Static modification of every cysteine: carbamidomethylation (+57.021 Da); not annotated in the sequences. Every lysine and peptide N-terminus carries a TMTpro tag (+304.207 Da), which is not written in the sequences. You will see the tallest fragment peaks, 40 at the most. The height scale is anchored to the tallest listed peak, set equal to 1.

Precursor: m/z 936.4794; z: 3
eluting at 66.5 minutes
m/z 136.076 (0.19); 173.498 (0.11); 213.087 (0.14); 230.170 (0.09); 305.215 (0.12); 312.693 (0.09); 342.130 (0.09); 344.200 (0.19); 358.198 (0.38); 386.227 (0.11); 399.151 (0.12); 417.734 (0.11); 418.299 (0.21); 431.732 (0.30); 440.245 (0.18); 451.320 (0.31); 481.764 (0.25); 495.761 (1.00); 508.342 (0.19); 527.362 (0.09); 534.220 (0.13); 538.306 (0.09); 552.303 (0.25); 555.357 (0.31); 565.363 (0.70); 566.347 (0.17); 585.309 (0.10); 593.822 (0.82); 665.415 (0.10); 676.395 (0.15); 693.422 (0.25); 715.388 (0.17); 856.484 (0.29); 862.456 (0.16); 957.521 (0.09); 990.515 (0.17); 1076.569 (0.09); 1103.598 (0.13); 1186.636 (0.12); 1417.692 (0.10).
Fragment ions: 451.320 = y(1) +K | 508.342 = y(2) +G | 565.363 = y(3) +G | 693.422 = y(4) +Q | 856.484 = y(5) +Y | 1076.569 = y(7) +GY | 1417.692 = y(10) +PDE | 418.299 = b(1) +L | 555.357 = b(2) +H | 715.388 = b(3) +C | 358.198 = b(3) 2+ | 862.456 = b(4) +F | 431.732 = b(4) 2+ | 990.515 = b(5) +Q | 495.761 = b(5) 2+ | 1103.598 = b(6) +L | 552.303 = b(6) 2+ | 676.395 = y(4)-NH3 | 1186.636 = b(7)-H2O | 593.822 = b(7)-H2O 2+ | 527.362 = a(2) | 213.087 = int PD | 342.130 = int PDE | 399.151 = int PDEG | 136.076 = immonium Y | 305.215 = tag ion
Possible peptides:
- LHCFQLTVSPDEGYYQGGK (0.99)
Mods: only the fixed ones
Monoisotopic mass: 2806.4245 Da
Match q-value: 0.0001
Protein: NEDD8-conjugating enzyme UBE2F (Ube2f, Q5U203)
Position in protein: 62-80
Observed mass: 2806.416 Da

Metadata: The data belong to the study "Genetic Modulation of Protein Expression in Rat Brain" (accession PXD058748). Source species: Rattus norvegicus. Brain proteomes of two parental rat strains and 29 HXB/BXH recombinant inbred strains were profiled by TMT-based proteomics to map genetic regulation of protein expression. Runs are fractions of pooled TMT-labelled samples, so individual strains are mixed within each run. Sample details: material: whole brain. The digestion used trypsin. Recorded with HCD fragmentation (instrument: Orbitrap Fusion).